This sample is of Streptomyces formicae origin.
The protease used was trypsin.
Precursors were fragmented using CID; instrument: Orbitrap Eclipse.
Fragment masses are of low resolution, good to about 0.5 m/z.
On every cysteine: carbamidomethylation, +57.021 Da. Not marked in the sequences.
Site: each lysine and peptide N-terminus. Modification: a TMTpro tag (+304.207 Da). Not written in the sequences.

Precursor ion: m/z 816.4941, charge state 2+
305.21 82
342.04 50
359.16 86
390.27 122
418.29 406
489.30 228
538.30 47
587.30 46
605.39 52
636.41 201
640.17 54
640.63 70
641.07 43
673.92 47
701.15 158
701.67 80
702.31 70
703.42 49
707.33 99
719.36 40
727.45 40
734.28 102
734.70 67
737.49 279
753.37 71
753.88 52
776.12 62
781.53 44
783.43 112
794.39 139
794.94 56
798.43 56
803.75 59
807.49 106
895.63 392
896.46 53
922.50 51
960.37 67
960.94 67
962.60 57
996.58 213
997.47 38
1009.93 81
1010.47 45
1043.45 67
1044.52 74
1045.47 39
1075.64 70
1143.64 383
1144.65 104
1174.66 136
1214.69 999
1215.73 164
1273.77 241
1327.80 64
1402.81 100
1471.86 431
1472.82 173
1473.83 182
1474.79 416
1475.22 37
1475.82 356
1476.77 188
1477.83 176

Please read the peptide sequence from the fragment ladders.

The precursor, m/z 816.4941 with charge state 2+, has neutral mass 1630.974 Da.

y ladder from the C-terminus, baseline water + proton = 19.018:
y? 359.16: +340.14 = a gap that this step does not resolve
y? 727.45: +368.29 = a gap that this step does not resolve
y? 798.43: +70.98 = A
y? 895.63: +97.20 = P
y? 996.58: +100.95 = T
y? 1143.64: +147.06 = F
y? 1214.69: +71.05 = A
Subtracting the last y ion from MH+: 417.29 = L/I with the terminal +304.21

We read the b series from the N-terminus, starting from a proton (1.007):
b1 418.29: +417.28 = L/I with the terminal +304.21
b2 489.30: +71.01 = A
b3 636.41: +147.11 = F
b4 737.49: +101.08 = T
b? 962.60: +225.11 = a gap consistent with P + Q
b? 1075.64: +113.04 = L/I
b? 1174.66: +99.02 = V
b? 1273.77: +99.11 = V
Last b ion to MH+ minus water: 340.20 = a gap that this step does not resolve

Between the cleavages of b 962.60 and y 727.45, by the precursor mass: 57.06 = G

Putting the steps together: LAFTPAGLVV{340.14}. This is not a full sequence. I and L are not distinguished.

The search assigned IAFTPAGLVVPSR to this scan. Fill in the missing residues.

PSR weighs 340.186, for the gap of 340.14.
Calculated mass 1630.973 Da; observed 1630.974 Da.

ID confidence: confident
Ions assigned: y3 +PSR (359.16); y7 (727.45); y8 +A (798.43); y9 +P (895.63); y10 +T (996.58); y11 +F (1143.64); y12 +A (1214.69); b1 +I (418.29); b2 +A (489.30); b3 +F (636.41); b4 +T (737.49); b7 +PAG (962.60); b8 +L (1075.64); b9 +V (1174.66); b10 +V (1273.77); y8-NH3 (781.53); b4-H2O (719.36); a1 (390.27); precursor-H2O 2+ (807.49); y9 isotope (896.46); y10 isotope (997.47); y11 isotope (1144.65); y12 isotope (1215.73)